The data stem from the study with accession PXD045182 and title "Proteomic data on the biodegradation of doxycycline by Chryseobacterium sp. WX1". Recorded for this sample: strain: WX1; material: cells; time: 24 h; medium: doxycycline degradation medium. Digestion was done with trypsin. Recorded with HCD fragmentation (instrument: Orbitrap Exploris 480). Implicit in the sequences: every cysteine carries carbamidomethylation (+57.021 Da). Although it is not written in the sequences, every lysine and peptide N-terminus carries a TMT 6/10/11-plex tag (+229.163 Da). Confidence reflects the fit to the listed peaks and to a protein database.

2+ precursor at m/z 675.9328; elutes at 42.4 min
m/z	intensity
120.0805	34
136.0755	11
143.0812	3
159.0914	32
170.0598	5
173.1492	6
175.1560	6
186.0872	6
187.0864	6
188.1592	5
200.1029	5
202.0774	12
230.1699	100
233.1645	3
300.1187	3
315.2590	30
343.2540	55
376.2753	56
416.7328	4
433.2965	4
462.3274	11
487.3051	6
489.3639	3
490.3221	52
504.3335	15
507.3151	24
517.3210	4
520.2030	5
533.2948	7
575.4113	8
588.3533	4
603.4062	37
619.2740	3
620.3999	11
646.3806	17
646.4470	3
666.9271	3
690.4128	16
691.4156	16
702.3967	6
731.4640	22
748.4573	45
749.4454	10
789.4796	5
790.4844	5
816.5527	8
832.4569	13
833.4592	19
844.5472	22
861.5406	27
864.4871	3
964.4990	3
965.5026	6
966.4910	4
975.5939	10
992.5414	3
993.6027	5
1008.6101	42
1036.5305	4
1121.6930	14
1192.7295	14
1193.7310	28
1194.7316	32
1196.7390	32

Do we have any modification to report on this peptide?
The answer is no.

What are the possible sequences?
LFLAGLMK (fairly high, 95%)

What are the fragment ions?
120.0805 immonium F, 230.1699 tag ion, 315.2590 a1, 343.2540 b1, 376.2753 y1, 462.3274 a2, 490.3221 b2, 507.3151 y2, 575.4113 a3, 603.4062 b3, 620.3999 y3, 666.9271 precursor-H2O^2+, 731.4640 b5, 748.4573 y5, 816.5527 a6, 844.5472 b6, 861.5406 y6, 975.5939 b7, 1008.6101 y7

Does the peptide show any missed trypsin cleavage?
No site was missed.

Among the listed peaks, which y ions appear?
y1, y2, y3, y5, y6 and y7.

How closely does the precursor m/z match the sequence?
The calculated value is m/z 675.9328, and the resulting error is 0.0 ppm.